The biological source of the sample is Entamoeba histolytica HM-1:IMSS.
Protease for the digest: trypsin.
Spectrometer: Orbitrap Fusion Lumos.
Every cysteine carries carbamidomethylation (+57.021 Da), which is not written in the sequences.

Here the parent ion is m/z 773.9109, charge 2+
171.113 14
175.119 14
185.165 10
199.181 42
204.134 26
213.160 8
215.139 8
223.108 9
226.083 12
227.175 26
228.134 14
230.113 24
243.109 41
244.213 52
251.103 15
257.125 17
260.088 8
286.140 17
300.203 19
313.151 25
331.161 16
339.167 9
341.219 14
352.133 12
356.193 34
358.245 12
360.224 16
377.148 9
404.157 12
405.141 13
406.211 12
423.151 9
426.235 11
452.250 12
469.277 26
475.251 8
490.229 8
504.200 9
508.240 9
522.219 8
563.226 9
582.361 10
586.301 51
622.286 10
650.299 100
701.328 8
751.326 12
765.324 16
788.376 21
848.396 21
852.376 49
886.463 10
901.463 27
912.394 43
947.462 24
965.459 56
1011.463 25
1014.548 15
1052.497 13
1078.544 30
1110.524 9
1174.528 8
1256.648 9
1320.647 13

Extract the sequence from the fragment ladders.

In neutral form, the 2+ precursor at m/z 773.9109 has a mass of 1545.807 Da.

Here is the y series, read from the C-terminus and starting from water plus a proton (19.018):
y2 204.134: +185.116 = possibly G + K
y? 360.224: +156.090 = possibly R, or G + V
y? 475.251: +115.027 = D
y? 622.286: +147.035 = M(+15.99)
y? 751.326: +129.040 = E
y? 852.376: +101.050 = T
y? 965.459: +113.083 = L/I
y? 1078.544: +113.085 = L/I
y? 1320.647: +242.103 = possibly N + Q
From the end of the y ladder to the whole peptide (MH+): 226.17 = tentatively L/I + L/I

b series, reading in from the N-terminus, initial value a proton (1.007):
b2 227.175: +226.168 = tentatively L/I + L/I
b3 341.219: +114.044 = N
b4 469.277: +128.058 = Q
b5 582.361: +113.084 = L/I

Partial sequence: {226.168}NQLLTEM[+15.9949]D{156.090}{185.116}. Each L may be isoleucine.

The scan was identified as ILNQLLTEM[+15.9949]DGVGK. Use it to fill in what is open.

Gap 226.168 -> IL (226.168)
Gap 156.090 -> GV (156.090)
Gap 185.116 -> GK (185.116)
The peptide's calculated mass is 1545.807 Da.

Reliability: almost certain, 99%
Annotation:
| m/z | ion |
|---|---|
| 204.13 | y2 |
| 360.22 | y4 |
| 475.25 | y5 |
| 622.29 | y6 |
| 751.33 | y7 |
| 852.38 | y8 |
| 965.46 | y9 |
| 1078.54 | y10 |
| 1320.65 | y12 |
| 227.18 | b2 |
| 341.22 | b3 |
| 469.28 | b4 |
| 582.36 | b5 |
| 788.38 | y8-CH4SO |
| 901.46 | y9-CH4SO |
| 1014.55 | y10-CH4SO |
| 1256.65 | y12-CH4SO |
| 452.25 | b4-NH3 |
| 199.18 | a2 |
| 356.19 | internal LNQ |